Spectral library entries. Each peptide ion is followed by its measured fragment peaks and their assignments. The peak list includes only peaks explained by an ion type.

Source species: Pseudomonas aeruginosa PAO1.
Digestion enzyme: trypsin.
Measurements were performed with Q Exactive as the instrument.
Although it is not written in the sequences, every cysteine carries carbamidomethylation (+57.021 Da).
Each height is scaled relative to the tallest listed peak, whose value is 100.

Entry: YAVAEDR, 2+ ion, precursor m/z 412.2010
72.081 / 37 <imm(V)>
84.045 / 4 <imm(E-H2O)>
88.040 / 2 <imm(D)>
102.056 / 11 <imm(E)>
136.076 / 100 <imm(Y)>
143.118 / 11 <int. AV-CO>
171.113 / 4 <int. AV>
175.119 / 25 <y1>
201.087 / 3 <int. AE>
207.113 / 57 <a2>
235.108 / 45 <b2>
273.118 / 2 <y2-NH3>
290.145 / 16 <y2>
295.150 / 2 <y5^2>
334.178 / 2 <b3>
419.189 / 8 <y3>
490.226 / 35 <y4>
589.294 / 37 <y5>
660.337 / 12 <y6>
Match probability: 99%

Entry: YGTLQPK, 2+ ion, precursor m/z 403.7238
70.066 / 3 <imm(P)>
74.061 / 2 <imm(T)>
84.045 / 2 <imm(Q-NH3)>
84.081 / 3 <imm(K-NH3)>
86.097 / 4 <imm(L/I)>
101.071 / 3 <imm(Q)>
129.102 / 4 <y1-H2O>
136.076 / 100 <imm(Y)>
147.113 / 3 <y1>
159.077 / 1 <int. GT>
193.097 / 5 <a2>
221.092 / 9 <b2>
226.155 / 5 <y2-H2O>
242.150 / 3 <int. LQ>
244.165 / 31 <y2>
284.676 / 1 <y5-H2O^2>
313.186 / 4 <y6-H2O^2>
322.140 / 2 <b3>
354.213 / 3 <y3-H2O>
355.197 / 4 <y3-NH3>
372.226 / 2 <y3>
394.719 / 3 <precursor-H2O^2>
400.219 / 2 <int. GTLQ>
485.307 / 3 <y4>
586.355 / 5 <y5>
625.368 / 5 <y6-H2O>
643.378 / 13 <y6>
Match probability: 99%

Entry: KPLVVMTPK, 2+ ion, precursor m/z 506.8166
72.082 / 100 <imm(V)>
74.061 / 1 <imm(T)>
84.082 / 53 <imm(K-NH3)>
86.097 / 16 <imm(L/I)>
101.108 / 5 <a1>
129.103 / 28 <y1-H2O>
130.087 / 4 <y1-NH3>
147.113 / 5 <y1>
208.145 / 1 <b2-H2O>
211.145 / 8 <b4-NH3^2>
226.156 / 12 <b2>
244.166 / 18 <y2>
310.213 / 4 <int. PLV>
321.231 / 3 <b3-H2O>
339.240 / 1 <b3>
345.213 / 3 <y3>
409.281 / 4 <int. PLVV>
433.763 / 1 <b8^2>
438.308 / 1 <b4>
442.769 / 9 <y8^2>
476.257 / 1 <y4>
497.813 / 7 <precursor-H2O^2>
498.306 / 8 <precursor-NH3^2>
540.321 / 1 <int. PLVVM>
575.325 / 5 <y5>
674.392 / 8 <y6>
769.459 / 4 <b7>
787.474 / 5 <y7>
866.516 / 3 <b8>
884.532 / 14 <y8>
Match probability: 99%

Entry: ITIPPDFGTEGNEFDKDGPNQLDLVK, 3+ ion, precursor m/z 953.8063
197.128 / 14 <b2-H2O>
213.087 / 2 <int. PD>
215.138 / 12 <b2>
244.126 / 1 <int. DK>
246.180 / 4 <y2>
294.178 / 1 <int. TIP-H2O>
310.139 / 5 <int. PPD>
310.212 / 13 <b3-H2O>
312.191 / 2 <int. TIP>
359.263 / 7 <y3>
457.205 / 2 <int. PPDF>
474.290 / 4 <y4>
587.375 / 2 <y5>
613.837 / 5 <y11^2>
615.273 / 2 <int. PPDFGT>
671.351 / 1 <y12^2>
715.427 / 1 <y6>
744.889 / 2 <y13^2>
844.733 / 100 <y23^3>
894.938 / 3 <y16^2>
926.528 / 5 <y8>
959.461 / 2 <y17^2>
983.552 / 22 <y9>
1009.990 / 1 <y18^2>
1038.498 / 4 <y19^2>
1081.547 / 1 <y10-NH3>
1098.576 / 10 <y10>
1103.511 / 1 <y20-NH3^2>
1112.027 / 8 <y20^2>
1169.543 / 6 <y21^2>
1185.041 / 1 <b22-NH3^2>
1193.549 / 5 <b22^2>
1209.069 / 2 <y22-H2O^2>
1218.072 / 21 <y22^2>
1226.672 / 6 <y11>
1257.600 / 6 <y23-H2O^2>
1266.601 / 55 <y23^2>
1323.146 / 3 <y24^2>
1341.687 / 3 <y12>
1488.762 / 2 <y13>
1617.801 / 1 <y14>
1788.865 / 2 <y16>
Match probability: 99%